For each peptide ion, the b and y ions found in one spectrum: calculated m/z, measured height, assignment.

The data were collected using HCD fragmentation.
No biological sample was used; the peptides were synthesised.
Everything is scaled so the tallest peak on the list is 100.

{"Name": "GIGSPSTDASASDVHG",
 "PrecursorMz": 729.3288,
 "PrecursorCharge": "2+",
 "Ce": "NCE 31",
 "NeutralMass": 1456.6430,
 "msms": {"171.11": [24.0, "b2+"], "213.10": [26.0, "y2+"], "228.13": [17.0, "b3+"], "312.17": [15.0, "y3+"], "315.17": [21.0, "b4+"], "412.22": [1.0, "b5+"], "427.19": [4.0, "y4+"], "514.23": [8.0, "y5+"], "572.25": [100.0, "y12++"], "585.26": [10.0, "y6+"], "600.30": [1.0, "b7+"], "615.77": [9.0, "y13++"], "644.28": [2.0, "y14++"], "672.29": [17.0, "y7+"], "691.81": [1.0, "b15++"], "743.33": [17.0, "y8+"], "786.36": [1.0, "b9+"], "858.36": [15.0, "y9+"], "959.41": [18.0, "y10+"], "1046.44": [18.0, "y11+"], "1143.49": [68.0, "y12+"], "1146.49": [2.0, "b13+"], "1230.52": [1.0, "y13+"], "1287.54": [12.0, "y14+"]}}

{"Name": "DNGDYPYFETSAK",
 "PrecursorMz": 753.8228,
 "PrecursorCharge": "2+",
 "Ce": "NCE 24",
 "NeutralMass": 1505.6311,
 "msms": {"147.11": [2.0, "y1+"], "218.15": [2.0, "y2+"], "230.08": [14.0, "b2+"], "287.10": [7.0, "b3+"], "305.18": [3.0, "y3+"], "402.13": [21.0, "b4+"], "406.23": [6.0, "y4+"], "471.73": [8.0, "y8++"], "535.27": [6.0, "y5+"], "553.26": [6.0, "y9++"], "565.19": [10.0, "b5+"], "682.34": [8.0, "y6+"], "845.40": [8.0, "y7+"], "942.46": [100.0, "y8+"], "1105.52": [21.0, "y9+"], "1220.55": [6.0, "y10+"], "1277.57": [15.0, "y11+"]}}

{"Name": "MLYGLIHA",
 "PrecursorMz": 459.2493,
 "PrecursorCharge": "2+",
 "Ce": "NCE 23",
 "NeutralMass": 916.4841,
 "msms": {"227.11": [11.0, "y2+"], "245.13": [37.0, "b2+"], "337.19": [7.0, "y6++"], "340.20": [4.0, "y3+"], "393.73": [3.0, "y7++"], "408.20": [3.0, "b3+"], "414.73": [2.0, "b7++"], "510.30": [21.0, "y5+"], "578.30": [1.0, "b5+"], "673.37": [100.0, "y6+"], "786.45": [21.0, "y7+"]}}

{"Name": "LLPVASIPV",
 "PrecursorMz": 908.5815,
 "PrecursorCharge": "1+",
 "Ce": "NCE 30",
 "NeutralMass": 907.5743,
 "msms": {"215.14": [47.2, "y2+"], "227.18": [17.0, "b2+"], "324.23": [18.9, "b3+"], "328.22": [7.6, "y3+"], "423.30": [15.1, "b4+"], "494.33": [43.4, "b5+"], "581.37": [100.0, "b6+"], "694.45": [15.1, "b7+"]}}

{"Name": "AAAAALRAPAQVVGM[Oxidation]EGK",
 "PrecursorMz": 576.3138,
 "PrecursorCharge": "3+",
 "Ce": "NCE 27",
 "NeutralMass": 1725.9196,
 "msms": {"143.08": [49.0, "b2+"], "147.11": [3.0, "y1+"], "204.13": [5.0, "y2+"], "214.12": [45.0, "b3+"], "285.16": [23.0, "b4+"], "318.65": [6.0, "y6++"], "333.18": [3.0, "y3+"], "356.19": [9.0, "b5+"], "368.19": [4.0, "y7++"], "397.24": [1.0, "b9++"], "432.22": [1.0, "y8++"], "469.28": [2.0, "b6+"], "480.21": [2.0, "y4+"], "496.79": [13.0, "b11++"], "516.26": [3.0, "y10++"], "537.23": [32.0, "y5+"], "546.32": [7.0, "b12++"], "551.78": [3.0, "y11++"], "625.38": [5.0, "b7+"], "629.83": [18.0, "y12++"], "636.30": [40.0, "y6+"], "686.37": [56.0, "y13++"], "696.42": [6.0, "b8+"], "721.89": [100.0, "y14++"], "735.37": [20.0, "y7+"], "757.41": [80.0, "y15++"], "792.93": [94.0, "y16++"], "828.45": [6.0, "y17++"], "863.43": [4.0, "y8+"], "864.51": [7.0, "b10+"], "934.47": [2.0, "y9+"], "992.56": [10.0, "b11+"], "1031.52": [2.0, "y10+"], "1091.63": [3.0, "b12+"], "1102.56": [1.0, "y11+"]}}

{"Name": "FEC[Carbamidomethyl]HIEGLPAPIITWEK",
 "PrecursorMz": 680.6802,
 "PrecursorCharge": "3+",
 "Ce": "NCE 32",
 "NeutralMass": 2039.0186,
 "msms": {"147.11": [21.0, "y1+"], "276.16": [10.0, "y2+"], "437.18": [5.0, "b7++"], "443.76": [75.0, "y7++"], "462.23": [16.0, "y3+"], "527.80": [11.0, "y9++"], "563.28": [28.0, "y4+"], "574.21": [14.0, "b4+"], "676.37": [50.0, "y5+"], "677.37": [17.0, "y12++"], "687.29": [15.0, "b5+"], "789.45": [21.0, "y6+"], "816.33": [11.0, "b6+"], "873.36": [38.0, "b7+"], "886.50": [100.0, "y7+"], "957.54": [15.0, "y8+"], "986.44": [68.0, "b8+"], "1054.59": [21.0, "y9+"], "1154.53": [15.0, "b10+"]}}

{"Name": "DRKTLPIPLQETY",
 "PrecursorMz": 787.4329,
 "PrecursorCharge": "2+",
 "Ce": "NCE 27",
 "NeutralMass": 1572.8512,
 "msms": {"182.08": [10.0, "y1+"], "272.14": [2.0, "b2+"], "283.13": [14.0, "y2+"], "400.23": [2.0, "b3+"], "412.17": [2.0, "y3+"], "412.75": [3.0, "b7++"], "461.28": [4.0, "b8++"], "501.28": [3.0, "b4+"], "517.82": [5.0, "b9++"], "540.23": [7.0, "y4+"], "581.85": [20.0, "b10++"], "614.36": [22.0, "b5+"], "646.37": [41.0, "b11++"], "653.31": [1.0, "y5+"], "696.90": [41.0, "b12++"], "711.41": [3.0, "b6+"], "729.92": [12.0, "y12++"], "750.37": [63.0, "y6+"], "824.50": [100.0, "b7+"], "863.45": [1.0, "y7+"], "921.55": [3.0, "b8+"], "960.50": [10.0, "y8+"], "1034.64": [14.0, "b9+"], "1073.59": [2.0, "y9+"], "1162.69": [9.0, "b10+"], "1291.74": [5.0, "b11+"]}}